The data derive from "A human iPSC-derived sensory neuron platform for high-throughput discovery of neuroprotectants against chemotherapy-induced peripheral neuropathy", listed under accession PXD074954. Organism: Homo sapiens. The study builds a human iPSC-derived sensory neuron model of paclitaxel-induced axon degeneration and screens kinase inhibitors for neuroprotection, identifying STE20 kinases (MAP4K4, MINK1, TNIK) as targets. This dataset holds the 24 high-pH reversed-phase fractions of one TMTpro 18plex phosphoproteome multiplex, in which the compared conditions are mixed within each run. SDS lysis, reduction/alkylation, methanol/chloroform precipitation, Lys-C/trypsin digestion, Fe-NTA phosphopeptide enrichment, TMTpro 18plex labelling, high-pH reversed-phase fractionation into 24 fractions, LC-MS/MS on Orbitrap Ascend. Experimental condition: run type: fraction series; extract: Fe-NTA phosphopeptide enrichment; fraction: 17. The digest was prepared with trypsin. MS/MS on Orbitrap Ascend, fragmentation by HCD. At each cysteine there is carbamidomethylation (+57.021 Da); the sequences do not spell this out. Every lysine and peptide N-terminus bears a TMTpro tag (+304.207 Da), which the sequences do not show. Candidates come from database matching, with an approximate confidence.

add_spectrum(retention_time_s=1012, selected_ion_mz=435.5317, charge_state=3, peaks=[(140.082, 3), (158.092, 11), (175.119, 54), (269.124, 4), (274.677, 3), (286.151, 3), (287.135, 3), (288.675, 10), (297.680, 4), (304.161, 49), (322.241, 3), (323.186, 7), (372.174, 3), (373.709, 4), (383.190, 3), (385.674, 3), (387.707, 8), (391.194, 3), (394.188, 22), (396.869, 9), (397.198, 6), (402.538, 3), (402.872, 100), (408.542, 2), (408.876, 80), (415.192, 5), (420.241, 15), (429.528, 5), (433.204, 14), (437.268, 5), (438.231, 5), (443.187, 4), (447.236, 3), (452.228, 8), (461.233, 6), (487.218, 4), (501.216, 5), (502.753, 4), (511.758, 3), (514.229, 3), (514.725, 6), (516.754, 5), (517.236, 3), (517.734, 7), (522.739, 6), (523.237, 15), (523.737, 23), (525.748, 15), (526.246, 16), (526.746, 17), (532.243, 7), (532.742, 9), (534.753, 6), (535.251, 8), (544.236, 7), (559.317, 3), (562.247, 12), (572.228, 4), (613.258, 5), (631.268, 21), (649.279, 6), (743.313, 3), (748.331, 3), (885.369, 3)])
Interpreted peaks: [(175.119, "y1"), (304.161, "y2"), (433.204, "y3"), (562.247, "y4"), (420.241, "b1"), (288.675, "b2++"), (372.174, "b3++"), (501.216, "b5++"), (158.092, "y1-NH3"), (286.151, "y2-H2O"), (287.135, "y2-NH3"), (415.192, "y3-H2O"), (544.236, "y4-H2O"), (631.268, "y5-H3PO4"), (394.188, "y6-H3PO4++"), (559.317, "b2-NH3"), (323.186, "b3-H3PO4++"), (387.707, "b4-H3PO4++"), (452.228, "b5-H3PO4++"), (516.754, "b6-H3PO4++"), (402.872, "parent-H3PO4+++"), (429.528, "parent-H2O+++")]
Top hit: DRS[+79.9663]EEER
ID confidence: secure, 99%
Lower-ranked matches: none
Mods: phosphorylation on S3
Theoretical neutral mass: 1303.5730 Da
Intensity explained: 53%
Backbone bonds with an ion: 6 of 6
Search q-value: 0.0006
From protein: Moesin (MSN, P26038)
Species: Homo sapiens
Neutral mass: 1303.573 Da